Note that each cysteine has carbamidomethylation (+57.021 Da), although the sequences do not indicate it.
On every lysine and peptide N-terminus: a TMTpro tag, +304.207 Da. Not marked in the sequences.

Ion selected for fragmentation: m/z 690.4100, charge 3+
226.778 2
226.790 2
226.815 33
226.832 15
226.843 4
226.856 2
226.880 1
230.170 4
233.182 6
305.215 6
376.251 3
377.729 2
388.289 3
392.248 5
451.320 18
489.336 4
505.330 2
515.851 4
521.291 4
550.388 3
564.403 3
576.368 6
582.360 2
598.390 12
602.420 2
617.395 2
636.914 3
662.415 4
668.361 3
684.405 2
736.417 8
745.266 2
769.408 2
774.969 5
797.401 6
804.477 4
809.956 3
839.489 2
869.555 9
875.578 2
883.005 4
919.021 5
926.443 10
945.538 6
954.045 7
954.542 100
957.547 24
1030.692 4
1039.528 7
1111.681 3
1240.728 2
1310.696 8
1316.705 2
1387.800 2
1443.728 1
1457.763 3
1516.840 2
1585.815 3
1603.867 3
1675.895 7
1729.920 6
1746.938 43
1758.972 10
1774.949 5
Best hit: SEFEEIKFK, confident, 99%
Mods: only the fixed ones; Elemental formula: C78[13C]21H156N14[15N]6O26; Calculated monoisotopic mass: 2068.2026 Da; Precursor error: +2.7 ppm; Intensity explained: 23%; Species: Bdellovibrio bacteriovorus; Measured neutral mass: 2068.208 Da
Matched peaks: whole tag = 305.215, b1 = 392.248, y1 = 451.320, y3^2+ = 515.851, b2 = 521.291, y2 = 598.390, y5^2+ = 636.914, b3 = 668.361, prec-H2O^3+ = 684.405, b7^2+ = 736.417, a4 = 769.408, y7^2+ = 774.969, b4 = 797.401, int EEIK = 804.477, b8^2+ = 809.956, y8^2+ = 839.489, b5 = 926.443, y3 = 1030.692, b6 = 1039.528

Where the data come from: The sample was prepared from Bdellovibrio bacteriovorus HD100. Sample conditions: strain: HD100 and K-12 MG1655; material: cell pellet; genotype: wild type; medium: Ca/HEPES buffer. Digestion: trypsin. Measurements were performed with Orbitrap Fusion Lumos as the instrument.